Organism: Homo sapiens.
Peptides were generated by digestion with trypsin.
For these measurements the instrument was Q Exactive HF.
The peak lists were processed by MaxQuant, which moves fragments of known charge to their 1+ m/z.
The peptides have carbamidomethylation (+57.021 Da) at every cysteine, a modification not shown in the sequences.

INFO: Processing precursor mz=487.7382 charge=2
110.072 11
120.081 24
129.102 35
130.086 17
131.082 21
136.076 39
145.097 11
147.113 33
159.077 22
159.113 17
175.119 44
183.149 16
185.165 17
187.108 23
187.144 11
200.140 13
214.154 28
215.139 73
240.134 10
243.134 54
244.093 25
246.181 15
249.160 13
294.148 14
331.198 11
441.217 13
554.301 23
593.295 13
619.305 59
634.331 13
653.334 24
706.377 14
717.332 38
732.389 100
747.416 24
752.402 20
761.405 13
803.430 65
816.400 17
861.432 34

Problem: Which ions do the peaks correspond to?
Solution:
mz,ion
120.08,immonium F
129.10,y1-H2O
130.09,y1-NH3
131.08,a2
147.11,y1
159.08,b2
240.13,b3-H2O
294.15,y2
441.22,y3
554.30,y4
653.33,y5-CH4SO
717.33,y5
752.40,y6-CH4SO
816.40,y6

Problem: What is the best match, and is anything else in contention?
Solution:
1. ASVM(diox)LFM(ox)K | 0.90

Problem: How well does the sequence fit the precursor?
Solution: Computed m/z 487.7379, giving +0.6 ppm error.

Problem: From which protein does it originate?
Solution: Glutaredoxin-3 (GLRX3, O76003), residues 246 to 253.